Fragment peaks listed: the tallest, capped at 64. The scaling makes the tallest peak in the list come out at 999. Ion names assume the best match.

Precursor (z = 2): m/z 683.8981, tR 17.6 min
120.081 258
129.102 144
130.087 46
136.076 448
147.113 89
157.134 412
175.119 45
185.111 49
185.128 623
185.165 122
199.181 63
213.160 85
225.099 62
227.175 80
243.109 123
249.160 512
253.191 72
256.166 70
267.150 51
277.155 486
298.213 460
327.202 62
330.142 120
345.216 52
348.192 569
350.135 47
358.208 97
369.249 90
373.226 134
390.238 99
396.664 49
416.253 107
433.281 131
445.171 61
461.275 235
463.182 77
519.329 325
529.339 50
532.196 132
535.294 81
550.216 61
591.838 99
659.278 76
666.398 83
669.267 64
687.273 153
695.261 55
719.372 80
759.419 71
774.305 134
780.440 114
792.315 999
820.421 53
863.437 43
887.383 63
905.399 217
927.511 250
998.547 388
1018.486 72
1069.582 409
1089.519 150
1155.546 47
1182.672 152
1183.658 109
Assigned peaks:
| m/z | ion |
|---|---|
| 147.113 | y(1) +K |
| 519.329 | y(4) +PFK |
| 666.398 | y(5) +F |
| 780.440 | y(6) +N |
| 927.511 | y(7) +F |
| 998.547 | y(8) +A |
| 1069.582 | y(9) +A |
| 535.294 | y(9)²⁺ |
| 1182.672 | y(10) +L |
| 591.838 | y(10)²⁺ |
| 185.128 | b(2) +AL |
| 298.213 | b(3) +L |
| 369.249 | b(4) +A |
| 129.102 | y(1)-H2O |
| 130.087 | y(1)-NH3 |
| 157.134 | a(2) |
| 256.166 | LAA internal |
| 373.226 | PFK internal |
| 120.081 | imm(F) |
Sequence: ALLAAFNFPFKK
Reliability: 99%
Lower-ranked matches: none
Modifications: none | Chemical formula: C69H103N15O14 | Explained intensity: 39% | Backbone bonds with an ion: 8 of 11
Probably mixed in: YLALLPYSDSHS [z=2] - y(2) 243.109, b(2) 277.155, y(3) 330.142, b(3) 348.192, y(4) 445.171, b(4) 461.275, y(5) 532.196, y(6) 695.261, y(7) 792.315, y(8) 905.399, y(9) 1018.486, y(10) 1089.519

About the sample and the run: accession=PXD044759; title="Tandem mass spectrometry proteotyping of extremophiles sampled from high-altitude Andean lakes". Recorded for this sample: organism: unclassified Chromatiaceae bacterium; strain: isolate SS13; material: cells. The digest was prepared with trypsin. The peptides were measured on Q Exactive HF.